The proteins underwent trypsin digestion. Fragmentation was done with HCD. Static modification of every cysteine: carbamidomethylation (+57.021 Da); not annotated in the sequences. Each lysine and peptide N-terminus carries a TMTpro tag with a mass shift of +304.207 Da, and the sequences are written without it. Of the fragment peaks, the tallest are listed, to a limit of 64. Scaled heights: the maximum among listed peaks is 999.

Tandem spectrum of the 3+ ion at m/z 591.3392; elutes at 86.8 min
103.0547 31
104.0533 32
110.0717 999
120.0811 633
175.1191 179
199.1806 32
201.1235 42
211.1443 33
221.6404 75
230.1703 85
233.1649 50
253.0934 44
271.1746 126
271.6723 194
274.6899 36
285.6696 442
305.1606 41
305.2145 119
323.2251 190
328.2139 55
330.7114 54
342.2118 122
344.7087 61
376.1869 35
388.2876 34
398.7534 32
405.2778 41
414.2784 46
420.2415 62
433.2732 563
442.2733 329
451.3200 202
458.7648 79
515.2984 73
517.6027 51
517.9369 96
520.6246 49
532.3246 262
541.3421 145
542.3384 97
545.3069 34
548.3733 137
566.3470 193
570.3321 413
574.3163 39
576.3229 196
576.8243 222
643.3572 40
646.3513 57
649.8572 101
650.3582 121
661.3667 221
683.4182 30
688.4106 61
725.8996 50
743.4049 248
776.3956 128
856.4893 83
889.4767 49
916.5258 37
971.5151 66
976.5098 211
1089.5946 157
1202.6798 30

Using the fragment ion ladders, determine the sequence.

The neutral mass calculated from the precursor m/z 591.3392 and charge 3+ is 1770.996 Da.

The y ladder begins at 19.018 (water plus a proton) and is read from the C-terminus:
y1 175.1191: +156.1013 = R
y 532.3246: +357.2055 = an unassigned stretch
y 661.3667: +129.0421 = E
y 776.3956: +115.0289 = D
y 889.4767: +113.0811 = L/I
y 976.5098: +87.0331 = S
y 1089.5946: +113.0848 = L/I
y 1202.6798: +113.0852 = L/I
Final y -> MH+: 569.32 = a gap consistent with H + Q, after taking off the terminal +304.21

b ions in order from the N-terminus, measured from a proton (1.007):
b1 433.2732: +432.2659 = Q with the terminal +304.21
b2 570.3321: +137.0589 = H
b3 683.4182: +113.0861 = L/I

These steps get as far as QHLLSLDE[357.2055 Da]R, leaving the gaps open. Leu and Ile weigh the same, so both are written L.

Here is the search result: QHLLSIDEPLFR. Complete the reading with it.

PLF accounts for the 357.2055 gap (calc. 357.205).
The whole peptide comes to 1770.995 Da, against 1770.996 measured.

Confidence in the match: almost certain
Marked peaks: 110.07 -> imm. H, 120.08 -> imm. F, 175.12 -> y_1, 201.12 -> int(LS), 211.14 -> int(PL), 285.67 -> b_2++, 305.16 -> y_2-NH3, 305.21 -> whole tag, 342.21 -> b_3++, 398.75 -> b_4++, 405.28 -> a_1, 433.27 -> b_1, 442.27 -> b_5++, 515.30 -> y_4-NH3, 532.32 -> y_4, 542.34 -> a_2, 570.33 -> b_2, 643.36 -> y_5-H2O, 661.37 -> y_5, 683.42 -> b_3, 776.40 -> y_6, 889.48 -> y_7, 976.51 -> y_8, 1089.59 -> y_9, 1202.68 -> y_10